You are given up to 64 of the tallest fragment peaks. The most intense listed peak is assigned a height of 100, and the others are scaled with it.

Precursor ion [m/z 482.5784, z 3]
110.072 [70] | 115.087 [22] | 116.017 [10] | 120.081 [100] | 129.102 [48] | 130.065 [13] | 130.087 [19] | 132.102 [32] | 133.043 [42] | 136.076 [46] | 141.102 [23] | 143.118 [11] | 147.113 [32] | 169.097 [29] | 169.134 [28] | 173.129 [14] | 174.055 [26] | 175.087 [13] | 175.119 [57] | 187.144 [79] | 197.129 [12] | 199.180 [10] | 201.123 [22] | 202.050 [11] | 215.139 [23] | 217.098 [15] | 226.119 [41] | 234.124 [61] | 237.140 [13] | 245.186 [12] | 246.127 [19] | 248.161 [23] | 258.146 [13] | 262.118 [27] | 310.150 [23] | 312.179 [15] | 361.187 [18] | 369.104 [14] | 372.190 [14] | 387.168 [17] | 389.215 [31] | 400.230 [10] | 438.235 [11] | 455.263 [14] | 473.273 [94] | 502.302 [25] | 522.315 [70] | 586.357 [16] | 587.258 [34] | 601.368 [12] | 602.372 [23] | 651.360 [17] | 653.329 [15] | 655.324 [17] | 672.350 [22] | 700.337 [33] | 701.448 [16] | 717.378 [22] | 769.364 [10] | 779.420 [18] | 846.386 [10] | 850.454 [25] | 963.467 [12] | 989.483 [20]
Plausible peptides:
* TAHYNLC[Carbamidomethyl]LPQTK (99%)
Modified residues: carbamidomethylation on C7 | Theoretical neutral mass: 1444.7133 Da | Precursor mass error: +0.1 ppm | Intensity explained: 31% | Cleavages seen: 7 of 11 | Order taken from the database: T1-H3, Y4-N5, P9-Q10
Peak assignments: H immonium 110.072, y1-H2O 129.102, y1-NH3 130.087, C(cam) immonium 133.043, Y immonium 136.076, y1 147.113, y4 2+ 237.140, y2 248.161, b3 310.150, y4-H2O 455.263, y4 473.273, y5 586.357, b5 587.258, a6 672.350, b6 700.337

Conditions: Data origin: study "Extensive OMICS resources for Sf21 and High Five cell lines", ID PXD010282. The study covers Spodoptera frugiperda and Trichoplusia ni. Sample conditions: strain: Sf21; material: cells; extract: tryptic peptides, high pH reversed-phase prefractionated; method: MaxQuant Andromeda peak list, HCD FTMS. Proteolysis: trypsin. Note that fragments of known charge are reported as if singly charged.